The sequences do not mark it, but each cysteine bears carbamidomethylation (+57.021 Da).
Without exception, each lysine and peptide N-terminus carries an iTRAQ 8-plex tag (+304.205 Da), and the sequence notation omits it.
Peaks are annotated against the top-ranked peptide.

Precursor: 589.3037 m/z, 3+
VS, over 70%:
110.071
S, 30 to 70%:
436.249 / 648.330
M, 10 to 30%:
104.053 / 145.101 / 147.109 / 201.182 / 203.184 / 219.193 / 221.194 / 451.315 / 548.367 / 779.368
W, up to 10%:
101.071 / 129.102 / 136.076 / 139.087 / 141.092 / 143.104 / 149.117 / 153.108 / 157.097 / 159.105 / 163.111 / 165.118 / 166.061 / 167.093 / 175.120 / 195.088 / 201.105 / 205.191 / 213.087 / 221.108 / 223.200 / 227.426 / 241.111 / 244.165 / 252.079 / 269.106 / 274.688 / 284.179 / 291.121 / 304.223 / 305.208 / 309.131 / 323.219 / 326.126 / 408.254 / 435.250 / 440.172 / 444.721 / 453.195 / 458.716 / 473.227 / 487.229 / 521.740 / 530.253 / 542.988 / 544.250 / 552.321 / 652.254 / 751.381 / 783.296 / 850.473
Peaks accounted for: 451.315 = y1 +K | 548.367 = y2 +P | 274.688 = y2^2 | 850.473 = y5 +GNM | 436.249 = b1 +M | 648.330 = b3 +PD | 779.368 = b4 +M | 458.716 = b5^2 +H | 487.229 = b6^2 +G | 544.250 = b7^2 +N | 408.254 = a1 | 167.093 = internal HG-CO | 195.088 = internal HG | 213.087 = internal PD | 241.111 = internal MH-CO | 269.106 = internal MH | 309.131 = internal HGN | 326.126 = internal MHG | 440.172 = internal MHGN | 104.053 = immonium M | 110.071 = immonium H | 305.208 = whole tag
Top candidate: MPDMHGNMPK
Reliability: high
Alternative assignments: none
Chemical formula: C61[13C]14H124N20[15N]2O20S3; Monoisotopic mass: 1764.8935 Da; Mass error: -2.4 ppm; Backbone bonds with an ion: 8 of 9; Protein match: AHNAK nucleoprotein (AHNAK, A0A452EQJ4); Protein positions: 2900-2909; Species: Capra hircus

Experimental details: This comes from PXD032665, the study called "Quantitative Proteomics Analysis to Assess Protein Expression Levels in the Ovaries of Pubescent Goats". Material from Capra hircus was analysed. Recorded for this sample: strain: Anhui white goat; material: ovary; itraq mix: prepubertal and pubertal ovaries. Digest: trypsin. The spectra were recorded on Q Exactive HF.